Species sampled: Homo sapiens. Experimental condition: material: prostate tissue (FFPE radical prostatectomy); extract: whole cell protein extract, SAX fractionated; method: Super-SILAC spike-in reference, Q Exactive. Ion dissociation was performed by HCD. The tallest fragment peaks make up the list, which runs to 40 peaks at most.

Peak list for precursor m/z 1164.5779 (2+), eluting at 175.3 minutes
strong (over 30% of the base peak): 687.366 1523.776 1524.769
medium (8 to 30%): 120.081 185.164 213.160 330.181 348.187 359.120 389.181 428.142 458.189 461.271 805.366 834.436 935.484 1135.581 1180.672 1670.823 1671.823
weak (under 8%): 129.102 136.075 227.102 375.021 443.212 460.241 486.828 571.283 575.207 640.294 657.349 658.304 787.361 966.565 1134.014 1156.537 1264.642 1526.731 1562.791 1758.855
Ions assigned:
120.081 immonium F
129.102 y1-H2O
136.075 immonium Y
185.164 a2
213.160 b2
227.102 internal PE
330.181 y3-H2O
348.187 y3
359.120 internal DDQ
389.181 internal PYQ
443.212 b4
458.189 internal VDDQ
461.271 y4
640.294 b6-H2O
658.304 b6
687.366 y6
787.361 b7-H2O
805.366 b7
834.436 y7
935.484 y8
1523.776 y13
1524.769 y13 iso1
1670.823 y14
1671.823 y14 iso1
Matches: {"IVDDQSFPYQSITFPELSNK": "99%"}
Mods: none; Theoretical neutral mass: 2327.1321 Da; Error: +3.9 ppm; Source protein: Beta-hexosaminidase subunit beta (HEXB, P07686); Location: 238-257; Precursor neutral mass: 2327.141 Da